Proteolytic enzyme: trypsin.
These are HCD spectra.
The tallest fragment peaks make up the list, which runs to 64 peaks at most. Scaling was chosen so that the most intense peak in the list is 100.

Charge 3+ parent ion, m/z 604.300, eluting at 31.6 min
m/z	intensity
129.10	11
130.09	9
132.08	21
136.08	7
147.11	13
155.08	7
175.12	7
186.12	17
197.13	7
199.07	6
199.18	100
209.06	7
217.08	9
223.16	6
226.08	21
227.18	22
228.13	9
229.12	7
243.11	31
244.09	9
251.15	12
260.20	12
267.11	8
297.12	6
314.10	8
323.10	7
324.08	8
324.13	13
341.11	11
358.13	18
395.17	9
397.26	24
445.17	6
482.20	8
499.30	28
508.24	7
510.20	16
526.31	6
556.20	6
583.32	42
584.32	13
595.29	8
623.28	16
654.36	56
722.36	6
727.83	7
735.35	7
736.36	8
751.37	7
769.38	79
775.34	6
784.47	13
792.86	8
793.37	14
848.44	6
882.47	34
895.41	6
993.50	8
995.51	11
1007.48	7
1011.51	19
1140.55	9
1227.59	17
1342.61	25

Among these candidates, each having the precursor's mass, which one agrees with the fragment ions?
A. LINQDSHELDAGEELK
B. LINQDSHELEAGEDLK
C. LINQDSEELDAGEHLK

Option C. Looking at matched b and y ions, we get 7 for A, 7 for B and 13 for C.

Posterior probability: 0.99
Interpreted peaks: 199.18 = a2; 769.38 = y7; 654.36 = y6; 583.32 = y5; 882.47 = y8; 243.11 = int NQ; 1342.61 = y12; 397.26 = y3; 227.18 = b2; 1011.51 = y9; 358.13 = int NQD; 1227.59 = y11; 147.11 = y1; 324.13 = int GEH; 251.15 = int HL; 260.20 = y2; 129.10 = y1-18; 217.08 = int SE; 228.13 = int IN; 395.17 = int AGEH; 244.09 = int QD; 1140.55 = y10; 130.09 = y1-17; 993.50 = y9-18; 267.11 = int EH; 792.86 = y14^2; 229.12 = int LD; 751.37 = y7-18; 223.16 = int HL-28; 445.17 = int NQDS; 199.07 = int SE-18